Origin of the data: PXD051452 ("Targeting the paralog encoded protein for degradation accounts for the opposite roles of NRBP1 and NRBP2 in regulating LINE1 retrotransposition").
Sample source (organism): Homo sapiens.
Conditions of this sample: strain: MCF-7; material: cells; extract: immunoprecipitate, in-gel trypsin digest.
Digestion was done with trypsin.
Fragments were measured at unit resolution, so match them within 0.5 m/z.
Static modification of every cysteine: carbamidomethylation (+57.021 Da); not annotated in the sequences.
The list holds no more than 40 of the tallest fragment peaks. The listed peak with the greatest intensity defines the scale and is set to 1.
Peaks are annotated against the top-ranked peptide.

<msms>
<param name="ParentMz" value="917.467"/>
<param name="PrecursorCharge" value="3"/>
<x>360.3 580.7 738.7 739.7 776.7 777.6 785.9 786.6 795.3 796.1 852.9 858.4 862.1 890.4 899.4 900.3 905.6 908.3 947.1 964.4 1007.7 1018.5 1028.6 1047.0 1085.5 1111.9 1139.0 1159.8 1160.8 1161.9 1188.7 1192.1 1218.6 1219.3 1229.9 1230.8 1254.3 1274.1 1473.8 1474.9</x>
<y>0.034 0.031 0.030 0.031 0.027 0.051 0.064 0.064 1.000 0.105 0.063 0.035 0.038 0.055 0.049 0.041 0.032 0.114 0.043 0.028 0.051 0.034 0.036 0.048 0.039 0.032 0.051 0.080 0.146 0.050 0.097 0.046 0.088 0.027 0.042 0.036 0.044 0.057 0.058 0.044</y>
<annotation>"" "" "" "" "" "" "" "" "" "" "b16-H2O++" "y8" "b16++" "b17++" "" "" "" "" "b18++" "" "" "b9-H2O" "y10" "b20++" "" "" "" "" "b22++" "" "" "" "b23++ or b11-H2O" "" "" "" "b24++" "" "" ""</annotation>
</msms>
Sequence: NHEEEVKGLQ[+0.9840]AQIASSGLTVEVDAPK - 40%; alternatively NHEEEVKGLQAQ[+0.9840]IASSGLTVEVDAPK - 30%; alternatively N[+0.9840]HEEEVKGLQAQIASSGLTVEVDAPK - 15%
Source protein: Keratin, type I cytoskeletal 18 (KRT18, P05783)
Protein positions: 216-241